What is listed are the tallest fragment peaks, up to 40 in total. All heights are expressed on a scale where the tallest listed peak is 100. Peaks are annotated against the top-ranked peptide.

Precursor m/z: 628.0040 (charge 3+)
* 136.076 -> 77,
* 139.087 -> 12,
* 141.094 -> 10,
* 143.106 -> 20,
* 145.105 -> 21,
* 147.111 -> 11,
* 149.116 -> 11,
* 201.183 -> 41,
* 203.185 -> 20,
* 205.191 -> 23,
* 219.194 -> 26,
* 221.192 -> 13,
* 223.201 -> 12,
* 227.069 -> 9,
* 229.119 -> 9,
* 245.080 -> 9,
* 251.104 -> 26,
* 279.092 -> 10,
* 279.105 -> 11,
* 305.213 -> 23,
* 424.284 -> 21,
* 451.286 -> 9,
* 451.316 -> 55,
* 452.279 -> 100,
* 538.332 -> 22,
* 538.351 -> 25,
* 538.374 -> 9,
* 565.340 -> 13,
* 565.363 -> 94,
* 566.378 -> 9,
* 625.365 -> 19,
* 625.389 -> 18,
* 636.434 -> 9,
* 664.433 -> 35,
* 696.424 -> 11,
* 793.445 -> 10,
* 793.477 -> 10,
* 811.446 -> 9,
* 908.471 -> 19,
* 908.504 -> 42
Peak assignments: 451.316 -> y1, 538.351 -> y2, 625.389 -> y3, 696.424 -> y4, 811.446 -> y5, 452.279 -> b1, 565.363 -> b2, 664.433 -> b3, 793.477 -> b4, 908.504 -> b5, 793.445 -> y5-H2O, 424.284 -> a1, 636.434 -> a3, 229.119 -> VE internal, 136.076 -> imm Y, 305.213 -> tag ion
Likeliest peptide: (itraq8)-FLVEDYDASSK(itraq8)
Posterior probability: 0.99
Modified residues: an iTRAQ 8-plex tag on the N-terminus and an iTRAQ 8-plex tag on K11; Elemental formula: C71[13C]14H132N18[15N]2O27; Theoretical neutral mass: 1880.9981 Da; Precursor mass error: -4.2 ppm; Matched intensity: 59%; Bond coverage: 10 of 10; Source protein: Phosphoinositide phospholipase C (PLCD1, A0ABI7WPV0); Residues: 723-733; Organism: Felis catus; Measured neutral mass: 1880.990 Da; Order taken from the database: none

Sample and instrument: Origin (species): Felis catus. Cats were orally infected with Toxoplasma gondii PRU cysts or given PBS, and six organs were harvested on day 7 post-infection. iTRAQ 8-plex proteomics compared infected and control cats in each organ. Tissue lysed in urea/thiourea, trypsin digestion, 8-plex iTRAQ labelling, SCX into 20 fractions, nanoLC on C18, TripleTOF 5600 data-dependent acquisition. Conditions of this sample: time: 7 days post-infection. Protease: trypsin. Measured on TripleTOF 5600.